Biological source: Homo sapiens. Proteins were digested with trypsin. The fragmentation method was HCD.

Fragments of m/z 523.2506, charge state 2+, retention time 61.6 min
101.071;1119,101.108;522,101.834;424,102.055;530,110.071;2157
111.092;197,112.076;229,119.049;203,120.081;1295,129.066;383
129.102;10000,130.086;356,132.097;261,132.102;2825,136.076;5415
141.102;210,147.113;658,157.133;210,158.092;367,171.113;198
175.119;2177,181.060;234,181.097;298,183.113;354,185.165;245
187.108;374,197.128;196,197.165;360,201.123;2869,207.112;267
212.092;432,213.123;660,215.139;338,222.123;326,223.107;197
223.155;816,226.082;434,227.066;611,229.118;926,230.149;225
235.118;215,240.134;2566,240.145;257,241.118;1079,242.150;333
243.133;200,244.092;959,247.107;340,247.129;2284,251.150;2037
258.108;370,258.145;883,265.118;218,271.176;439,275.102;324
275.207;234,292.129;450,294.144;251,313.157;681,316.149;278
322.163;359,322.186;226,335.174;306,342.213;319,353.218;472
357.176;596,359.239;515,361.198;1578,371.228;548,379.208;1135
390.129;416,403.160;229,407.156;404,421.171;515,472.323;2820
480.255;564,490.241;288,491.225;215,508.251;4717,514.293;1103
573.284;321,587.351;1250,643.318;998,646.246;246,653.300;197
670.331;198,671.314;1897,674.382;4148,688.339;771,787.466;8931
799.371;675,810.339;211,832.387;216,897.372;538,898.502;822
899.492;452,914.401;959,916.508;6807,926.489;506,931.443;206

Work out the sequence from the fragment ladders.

The precursor is at m/z 523.2506, its charge is 2+, and its neutral mass is 1044.487 Da.

From a start of one proton (1.007), the b ions read from the N-terminal end:
b2 251.150: +250.143 = tentatively H + L/I, order unknown
b3 379.208: +128.058 = Q
b4 508.251: +129.043 = E
b5 671.314: +163.063 = Y
b6 799.371: +128.057 = Q
b7 914.401: +115.030 = D
Taking water and the last b ion from MH+ leaves 113.08 = L/I

Combined: [gap 250.143]QEYQDL. These steps give only the mass of each gap. I and L are not distinguished.

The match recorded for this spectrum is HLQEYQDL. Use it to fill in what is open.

- HL: calculated 250.143, observed 250.143
The peptide's calculated mass is 1044.488 Da.

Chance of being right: 0.99
Identified fragments: y1 (132.102); y2 (247.129); b2 (251.150); b3 (379.208); b4 (508.251); b5 (671.314); b6 (799.371); b7 (914.401); y2-H2O (229.118); y3-H2O (357.176); b3-H2O (361.198); b4-H2O (490.241); b4-NH3 (491.225); b5-H2O (653.300); b7-NH3 (897.372); a2 (223.155); a4 (480.255); a5 (643.318); int(QEY-H2O) (403.160); int(YQD) (407.156); int(QEY) (421.171); Imm-Q (101.071); Imm-E (102.055); Imm-H (110.071); Imm-Y (136.076)